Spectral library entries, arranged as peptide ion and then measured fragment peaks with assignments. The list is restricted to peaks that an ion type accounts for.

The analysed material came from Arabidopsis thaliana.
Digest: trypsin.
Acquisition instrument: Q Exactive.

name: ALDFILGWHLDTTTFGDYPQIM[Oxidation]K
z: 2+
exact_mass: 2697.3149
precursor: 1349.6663
mz_values: [120.08, 129.10, 136.08, 147.11, 185.13, 226.12, 230.15, 261.13, 294.15, 300.16, 339.20, 343.24, 376.19, 381.17, 407.23, 419.23, 447.23, 486.24, 532.32, 560.31, 568.35, 632.35, 673.40, 730.42, 731.41, 795.41, 903.46, 916.49, 967.46, 1050.54, 1053.56, 1114.52, 1166.65, 1281.67, 1353.68, 1417.68, 1468.70, 1532.70, 1581.78, 1584.81, 1645.79, 1718.84, 1731.89, 1782.86, 1903.95, 1961.95, 2067.00]
intensity_values: [107, 145, 115, 92, 84, 459, 161, 97, 516, 414, 233, 182, 165, 96, 298, 232, 512, 126, 141, 350, 756, 999, 94, 140, 530, 475, 189, 169, 166, 114, 380, 90, 228, 242, 133, 114, 195, 149, 185, 83, 122, 248, 108, 182, 443, 137, 358]
label: ["immonium F", "y1-18", "immonium Y", "y1", "b2", "PQ internal", "y2-64", "YP internal", "y2", "b3", "PQI internal", "y3-64", "LDF internal", "GWH internal", "y3", "a4", "b4", "PQIM[Oxidation] internal", "a5", "b5", "y5-64", "y5", "b6", "b7", "y6-64", "y6", "y8-64", "b8", "y8", "y9-64", "b9", "y9", "b10", "b11", "y12-64", "y12", "y13-64", "y13", "y14-64", "b14", "y14", "y15-64", "b15", "y15", "b17", "y17-64", "b18"]
Match confidence: 99%

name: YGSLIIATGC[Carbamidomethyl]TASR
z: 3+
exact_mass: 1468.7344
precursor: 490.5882
mz_values: [133.04, 136.08, 145.10, 155.08, 158.09, 159.08, 173.09, 173.13, 175.12, 185.13, 193.10, 199.18, 201.12, 221.09, 227.18, 240.14, 245.13, 258.15, 262.15, 290.12, 308.13, 333.19, 371.23, 403.20, 421.21, 434.24, 506.30, 516.28, 534.30, 594.27, 651.29, 734.33, 752.34, 805.37, 823.38, 918.45]
intensity_values: [130, 999, 86, 85, 66, 71, 117, 242, 299, 63, 93, 139, 163, 135, 96, 257, 78, 179, 117, 181, 192, 265, 142, 257, 203, 486, 224, 156, 235, 320, 816, 70, 566, 330, 400, 262]
label: ["immonium C(cam)", "immonium Y", "AT-28 internal", "AT-18 internal", "y1-17", "TG internal", "AT internal", "SL-28 internal", "y1", "IA internal", "a2", "LI-28 internal", "SL internal", "b2", "LI internal", "GSL-18 internal", "y2-17", "GSL internal", "y2", "b3-18", "b3", "y3", "GSLI internal", "b4-18", "b4", "y4", "a5", "b5-18", "b5", "y5", "y6", "y7-18", "y7", "y8-18", "y8", "y9-18"]
Match confidence: 99%

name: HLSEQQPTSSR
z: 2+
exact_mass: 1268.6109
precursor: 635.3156
mz_values: [158.09, 175.12, 223.16, 251.15, 257.12, 262.15, 320.17, 332.16, 338.18, 349.19, 449.22, 450.23, 467.23, 473.20, 529.28, 530.26, 547.29, 577.27, 595.29, 626.31, 657.34, 658.32, 675.34, 705.33, 723.35, 785.39, 786.38, 803.41, 914.44, 915.43, 932.45, 1001.47, 1019.48, 1114.55, 1132.57]
intensity_values: [15, 69, 606, 621, 13, 14, 22, 14, 36, 18, 17, 11, 27, 11, 12, 68, 209, 10, 27, 86, 13, 34, 67, 12, 53, 10, 32, 124, 12, 11, 114, 69, 999, 24, 320]
label: ["y1-17", "y1", "a2", "b2", "QQ internal", "y2", "b3-18", "y3-17", "b3", "y3", "b4-18", "y4", "b4", "SEQQ internal", "y5-18", "y5-17", "y5", "b5-18", "b5", "prec-18(2+)", "y6-18", "y6-17", "y6", "b6-18", "b6", "y7-18", "y7-17", "y7", "y8-18", "y8-17", "y8", "y9-18", "y9", "y10-18", "y10"]
Match confidence: 99%

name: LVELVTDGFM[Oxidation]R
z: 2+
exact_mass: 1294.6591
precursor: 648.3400
mz_values: [120.08, 175.12, 185.17, 213.16, 342.20, 455.29, 462.25, 526.25, 641.28, 678.32, 742.32, 777.39, 841.39, 890.47, 954.47, 1019.52, 1083.52]
intensity_values: [707, 359, 999, 711, 540, 62, 342, 217, 152, 521, 457, 438, 289, 312, 199, 498, 188]
label: ["immonium F", "y1", "a2", "b2", "b3", "b4", "y4-64", "y4", "y5", "y6-64", "y6", "y7-64", "y7", "y8-64", "y8", "y9-64", "y9"]
Match confidence: 99%

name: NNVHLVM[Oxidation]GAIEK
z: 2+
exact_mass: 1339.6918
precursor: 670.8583
mz_values: [129.10, 130.09, 147.11, 212.07, 229.10, 258.15, 276.16, 328.16, 389.24, 437.23, 448.20, 465.22, 475.28, 507.28, 517.30, 578.31, 600.34, 638.86, 664.33, 677.38, 699.41, 763.41, 812.49, 876.50, 888.47, 949.56, 952.48, 1013.55, 1065.56]
intensity_values: [604, 396, 599, 278, 999, 352, 386, 399, 141, 124, 132, 388, 145, 249, 172, 394, 229, 333, 165, 220, 327, 290, 299, 333, 139, 422, 283, 420, 195]
label: ["y1-18", "y1-17", "y1", "b2-17", "b2", "y2-18", "y2", "b3", "y3", "a4", "b4-17", "b4", "y9-64(2+)", "y9(2+)", "y5", "b5", "y6-64", "prec-64(2+)", "y6", "b6", "y7-64", "y7", "y8-64", "y8", "b9-64", "y9-64", "b9", "y9", "b10"]
Match confidence: 99%